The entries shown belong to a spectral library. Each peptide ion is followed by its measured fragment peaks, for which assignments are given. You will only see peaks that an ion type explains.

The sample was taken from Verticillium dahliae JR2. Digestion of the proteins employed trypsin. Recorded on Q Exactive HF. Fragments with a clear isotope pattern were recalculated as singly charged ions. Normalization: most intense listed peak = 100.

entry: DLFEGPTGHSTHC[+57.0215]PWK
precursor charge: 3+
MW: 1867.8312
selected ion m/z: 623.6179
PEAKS
ion 201.124: 100 = a2
ion 1364.617: 76 = y12
ion 1640.729: 34 = y14
ion 229.118: 33 = b2
ion 430.245: 32 = y3
ion 1475.652: 29 = y13-H2O
ion 1307.593: 22 = y11
ion 129.102: 18 = y1-H2O
ion 915.413: 17 = y7
ion 249.123: 16 = int. FE-CO
ion 1109.494: 15 = y9
ion 284.139: 15 = int. PW
ion 277.118: 13 = int. FE
ion 590.276: 10 = y4
ion 747.335: 9 = y13 2+
ion 333.193: 9 = y2
ion 147.113: 8 = y1
ion 155.082: 8 = int. GP
ion 256.146: 7 = int. PW-CO
ion 130.087: 6 = y1-NH3
ion 1052.475: 5 = y8
ion 828.379: 5 = y6
ion 376.185: 5 = b3
ion 159.092: 4 = W immonium
ion 133.043: 4 = C(cam) immonium
ion 572.261: 4 = y4-H2O
ion 334.139: 4 = int. FEG
ion 1210.541: 2 = y10
ion 159.077: 1 = int. TG
//
How sure: confident

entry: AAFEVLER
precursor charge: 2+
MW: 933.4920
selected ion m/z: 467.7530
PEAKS
ion 120.081: 100 = F immonium
ion 516.314: 69 = y4
ion 72.081: 61 = V immonium
ion 645.356: 40 = y5
ion 115.087: 37 = a2
ion 792.425: 33 = y6
ion 86.097: 31 = L/I immonium
ion 249.123: 27 = int. FE-CO
ion 277.118: 24 = int. FE
ion 417.246: 23 = y3
ion 143.082: 22 = b2
ion 175.119: 22 = y1
ion 191.118: 12 = int. AF-CO
ion 304.160: 7 = y2
ion 290.147: 4 = b3
ion 627.350: 3 = y5-H2O
ion 287.133: 3 = y2-NH3
ion 158.093: 2 = y1-NH3
ion 219.112: 2 = int. AF
ion 229.118: 2 = int. EV
ion 243.134: 2 = int. LE
ion 102.055: 2 = E immonium
//
How sure: confident

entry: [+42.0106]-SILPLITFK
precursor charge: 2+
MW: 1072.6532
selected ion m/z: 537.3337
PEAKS
ion 86.097: 100 = L/I immonium
ion 718.450: 94 = y6
ion 225.123: 73 = b2-H2O
ion 243.134: 28 = b2
ion 395.228: 23 = y3
ion 211.144: 20 = int. LP
ion 508.311: 14 = y4
ion 324.228: 13 = int. ILP
ion 831.536: 13 = y7
ion 183.150: 11 = int. LP-CO
ion 425.275: 10 = int. PLIT
ion 407.267: 8 = y7-H2O 2+
ion 294.181: 7 = y2
ion 199.180: 7 = int. IL-CO
ion 147.113: 6 = y1
ion 621.394: 5 = y5
ion 215.139: 4 = a2
ion 572.345: 4 = int. PLITF
ion 356.217: 3 = b3
ion 129.102: 3 = y1-H2O
ion 328.224: 2 = a3
ion 700.436: 2 = y6-H2O
ion 227.176: 2 = int. IL
//
How sure: confident

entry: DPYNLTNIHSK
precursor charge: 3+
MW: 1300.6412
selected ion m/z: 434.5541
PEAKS
ion 136.076: 100 = Y immonium
ion 185.092: 67 = a2
ion 699.378: 54 = y6
ion 371.204: 42 = y3
ion 200.139: 38 = int. NL-CO
ion 598.332: 38 = y5
ion 110.072: 33 = H immonium
ion 278.114: 26 = int. YN
ion 129.103: 25 = y1-H2O
ion 213.087: 24 = b2
ion 234.145: 24 = y2
ion 490.193: 20 = b4
ion 375.166: 19 = int. PYN
ion 233.128: 15 = int. PY-CO
ion 225.097: 14 = int. HS
ion 228.134: 14 = int. NL
ion 484.284: 14 = y4
ion 353.192: 12 = y3-H2O
ion 147.112: 12 = y1
ion 365.191: 11 = int. NIH
ion 681.375: 9 = y6-H2O
ion 603.276: 8 = b5
ion 466.239: 7 = int. TNIH
ion 812.459: 6 = y7
ion 195.076: 6 = b2-H2O
ion 376.155: 6 = b3
ion 488.249: 6 = int. PYNL
ion 358.135: 6 = b3-H2O
ion 261.123: 5 = int. PY
ion 581.302: 5 = y5-NH3
ion 329.181: 5 = int. NLT
ion 216.134: 5 = y2-H2O
ion 350.195: 4 = y6 2+
ion 130.086: 4 = y1-NH3
ion 682.361: 4 = y6-NH3
ion 216.097: 3 = int. TN
ion 463.756: 3 = y8 2+
//
How sure: confident